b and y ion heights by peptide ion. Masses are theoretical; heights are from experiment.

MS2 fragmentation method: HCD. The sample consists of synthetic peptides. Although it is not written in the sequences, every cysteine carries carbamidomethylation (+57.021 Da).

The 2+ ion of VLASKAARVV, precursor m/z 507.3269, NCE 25
118.086	1	y1
213.160	42	b2
217.155	1	y2
284.197	16	b3
322.216	4	y6^2
365.732	14	y7^2
371.229	9	b4
373.256	3	y3
399.253	13	b8^2
401.251	100	y8^2
444.293	12	y4
448.787	22	b9^2
457.793	63	y9^2
499.324	7	b5
515.330	43	y5
570.361	4	b6
643.425	12	y6
730.457	20	y7
797.499	1	b8
801.494	36	y8
914.578	1	y9

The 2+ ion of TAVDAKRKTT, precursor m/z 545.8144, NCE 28
120.066	9	y1
173.092	59	b2
221.113	20	y2
272.160	16	b3
387.187	20	b4
410.238	27	y7^2
435.761	32	b8^2
459.772	100	y8^2
486.285	44	b9^2
495.291	67	y9^2
505.309	8	y4
633.404	18	y5
704.441	33	y6
742.421	9	b7
819.468	62	y7
918.537	35	y8

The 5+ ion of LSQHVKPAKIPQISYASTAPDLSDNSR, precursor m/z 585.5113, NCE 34
175.119	12	y1
201.123	9	b2
262.151	5	y2
289.630	1	y5^2
329.182	1	b3
346.172	2	y6^2
376.194	41	y3
452.212	100	y8^2
466.241	2	b4
487.731	4	y9^2
491.221	30	y4
495.298	1	b9^2
509.972	3	b14^3
551.840	2	b10^2
564.326	6	b15^3
565.309	4	b5
578.253	96	y5
588.005	4	b16^3
664.396	3	b12^2
691.337	60	y6
720.938	6	b13^2
764.454	9	b14^2
806.364	48	y7
845.986	9	b15^2
881.504	14	b16^2
903.417	47	y8
925.020	6	b17^2
975.544	4	b18^2
1102.673	2	b10

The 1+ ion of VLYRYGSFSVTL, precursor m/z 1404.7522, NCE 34
213.160	55	b2
233.150	14	y2
376.223	17	b3
532.324	100	b4
695.388	19	b5
752.409	19	b6
839.441	13	b7
873.435	7	y8
986.509	14	b8
1029.536	23	y9
1073.542	22	b9
1172.610	23	b10
1192.600	17	y10
1273.658	53	b11

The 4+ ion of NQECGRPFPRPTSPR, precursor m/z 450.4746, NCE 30
175.119	10	y1
243.109	3	b2
352.198	7	y9^3
404.232	3	y10^3
405.733	19	y7^2
423.239	36	y11^3
476.582	100	y12^3
479.267	2	y8^2
519.597	96	y13^3
527.793	35	y9^2
562.283	30	y14^3

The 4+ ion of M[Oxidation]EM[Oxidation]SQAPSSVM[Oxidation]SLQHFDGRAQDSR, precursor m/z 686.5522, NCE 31
175.119	3	y1
262.151	76	y2
277.085	22	b2
395.202	40	y7^2
396.855	2	y10^3
424.121	18	b3
452.715	2	y8^2
506.247	3	y13^3
511.153	5	b4
526.249	6	y9^2
555.258	11	y14^3
588.281	5	y15^3
594.779	18	y10^2
617.292	7	y16^3
639.211	10	b5
658.808	20	y11^2
678.653	100	y18^3
702.332	37	y19^3
710.248	31	b6
715.350	11	y12^2
758.866	38	y13^2
789.396	7	y7
828.019	3	b22^3
832.384	38	y14^2
881.918	13	y15^2
925.434	13	y16^2
968.950	17	y17^2
1017.477	35	y18^2
1052.995	10	y19^2

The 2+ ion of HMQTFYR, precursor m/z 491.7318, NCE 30
175.119	25	y1
269.107	60	b2
338.182	26	y2
397.165	5	b3
485.251	6	y3
498.213	1	b4
586.298	23	y4
645.281	2	b5
714.357	84	y5
808.345	3	b6
845.397	100	y6

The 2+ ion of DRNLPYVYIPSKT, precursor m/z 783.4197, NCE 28
120.066	1	y1
248.160	15	y2
272.135	1	b2
335.193	4	y3
380.193	1	b6^2
386.178	1	b3
429.727	7	b7^2
432.245	100	y4
499.262	6	b4
511.259	13	b8^2
545.329	9	y5
567.801	3	b9^2
596.315	1	b5
616.327	1	b10^2
708.393	5	y6
723.891	1	b12^2
725.906	11	y12^2
759.378	5	b6
807.461	1	y7
858.447	19	b7
970.524	1	y8
1021.510	24	b8
1067.577	3	y9
1134.594	85	b9
1180.661	1	y10
1294.704	1	y11
1318.679	4	b11